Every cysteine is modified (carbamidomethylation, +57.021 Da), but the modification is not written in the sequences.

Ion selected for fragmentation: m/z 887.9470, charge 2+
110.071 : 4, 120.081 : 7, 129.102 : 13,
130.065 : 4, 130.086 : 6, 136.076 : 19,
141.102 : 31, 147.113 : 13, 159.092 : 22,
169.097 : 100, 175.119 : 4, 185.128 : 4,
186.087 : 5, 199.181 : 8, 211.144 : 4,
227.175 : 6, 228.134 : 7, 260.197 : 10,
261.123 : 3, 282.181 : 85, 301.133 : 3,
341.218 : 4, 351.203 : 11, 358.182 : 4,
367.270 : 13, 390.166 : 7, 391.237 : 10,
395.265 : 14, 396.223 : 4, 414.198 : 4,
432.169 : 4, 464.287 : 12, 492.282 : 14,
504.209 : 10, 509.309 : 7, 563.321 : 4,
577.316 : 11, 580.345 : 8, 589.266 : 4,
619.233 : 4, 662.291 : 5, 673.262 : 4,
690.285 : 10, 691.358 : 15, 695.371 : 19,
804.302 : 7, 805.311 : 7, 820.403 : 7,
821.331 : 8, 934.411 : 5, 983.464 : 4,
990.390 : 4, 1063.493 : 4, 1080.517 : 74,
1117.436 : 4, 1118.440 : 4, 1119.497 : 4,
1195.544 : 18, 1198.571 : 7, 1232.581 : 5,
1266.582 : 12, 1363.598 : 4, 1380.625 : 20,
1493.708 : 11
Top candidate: PALLNADPYENWMIK
Confidence: 99%
Calculated monoisotopic mass: 1773.8760 Da | Mass error: +1.9 ppm | Neutral mass: 1773.879 Da | Specificity: one end was not made by the enzyme
Peak identities: b2 at 169.097, b3 at 282.181, y8 at 1080.517, a2 at 141.102, Imm-W at 159.092, y11 at 1380.625, Imm-Y at 136.076, b7 at 695.371, y9 at 1195.544, y5 at 691.358, b4 at 395.265, b5-NH3 at 492.282, y1 at 147.113, a4 at 367.270, y1-H2O at 129.102, y10 at 1266.582, y4 at 577.316, y12 at 1493.708, internal PYENW at 690.285, internal PYEN at 504.209, y3 at 391.237, y2 at 260.197, internal LL-CO at 199.181, b6 at 580.345, internal PYENWM at 821.331, internal PYE at 390.166, y6 at 820.403, b11 at 1198.571, b5 at 509.309, internal LN at 228.134, y1-NH3 at 130.086, internal LL at 227.175, internal NA at 186.087, y9-H2O^2+ at 589.266, y8-NH3 at 1063.493, internal AL at 185.128, b6-NH3 at 563.321, internal LLN at 341.218, y7 at 983.464, internal NWM at 432.169, y11-NH3 at 1363.598, internal LNAD at 414.198, internal PY at 261.123

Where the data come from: The digestion used trypsin. Which instrument and fragmentation? Orbitrap Exploris 480 and HCD.